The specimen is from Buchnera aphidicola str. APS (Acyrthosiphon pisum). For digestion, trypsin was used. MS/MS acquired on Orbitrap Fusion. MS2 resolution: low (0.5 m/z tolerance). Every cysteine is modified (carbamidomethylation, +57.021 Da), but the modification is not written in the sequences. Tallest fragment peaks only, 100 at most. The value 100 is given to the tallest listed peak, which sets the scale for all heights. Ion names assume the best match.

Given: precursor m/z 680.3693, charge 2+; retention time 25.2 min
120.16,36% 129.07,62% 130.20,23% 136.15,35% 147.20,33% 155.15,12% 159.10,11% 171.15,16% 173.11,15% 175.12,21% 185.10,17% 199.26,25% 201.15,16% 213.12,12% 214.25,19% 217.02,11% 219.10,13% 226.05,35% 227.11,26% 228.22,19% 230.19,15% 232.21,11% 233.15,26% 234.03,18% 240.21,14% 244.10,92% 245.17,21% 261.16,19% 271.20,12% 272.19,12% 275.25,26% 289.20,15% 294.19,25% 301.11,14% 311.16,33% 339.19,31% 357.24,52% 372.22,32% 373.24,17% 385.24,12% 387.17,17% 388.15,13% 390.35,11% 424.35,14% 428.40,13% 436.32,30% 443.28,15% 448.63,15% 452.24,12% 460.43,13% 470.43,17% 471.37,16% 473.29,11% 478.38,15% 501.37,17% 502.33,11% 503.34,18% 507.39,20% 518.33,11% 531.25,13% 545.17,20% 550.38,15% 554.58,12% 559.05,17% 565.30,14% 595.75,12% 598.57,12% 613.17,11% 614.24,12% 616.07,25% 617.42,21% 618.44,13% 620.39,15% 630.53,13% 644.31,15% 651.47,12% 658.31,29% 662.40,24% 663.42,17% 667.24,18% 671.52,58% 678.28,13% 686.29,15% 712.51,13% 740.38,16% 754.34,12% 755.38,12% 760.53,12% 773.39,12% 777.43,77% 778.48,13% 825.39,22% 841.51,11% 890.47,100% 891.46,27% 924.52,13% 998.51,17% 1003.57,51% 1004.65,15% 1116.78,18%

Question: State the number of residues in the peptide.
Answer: Residues: 11.

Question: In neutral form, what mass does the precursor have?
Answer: Evaluating 2 × (m/z − 1.00728) gives 1358.724 Da.

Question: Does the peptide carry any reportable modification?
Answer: No, none.

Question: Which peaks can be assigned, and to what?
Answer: y1+ +K (147.20) | y2+ +K (275.25) | y3+ +D (390.35) | y4+ +Q (518.33) | y5+ +V (617.42) | y6+ +C (777.43) | y7+ +L (890.47) | y8+ +L (1003.57) | y9+ +L (1116.78) | y9++ (559.05) | y10++ +N (616.07) | b2+ +EN (244.10) | b3+ +L (357.24) | b4+ +L (470.43) | y1-H2O+ (129.07) | y3-H2O+ (372.22) | b2-H2O+ (226.05) | b3-H2O+ (339.19) | b4-H2O+ (452.24) | precursor-H2O++ (671.52) | y6+ isotope (778.48) | y7+ isotope (891.46) | y8+ isotope (1004.65)

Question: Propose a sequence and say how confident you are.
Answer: ENLLLCVQDKK
Posterior probability: 99%
Also possible: none

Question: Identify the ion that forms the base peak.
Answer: m/z 890.47 is assigned as y7+, that is, the last 7 residues (LCVQDKK), charge 1+.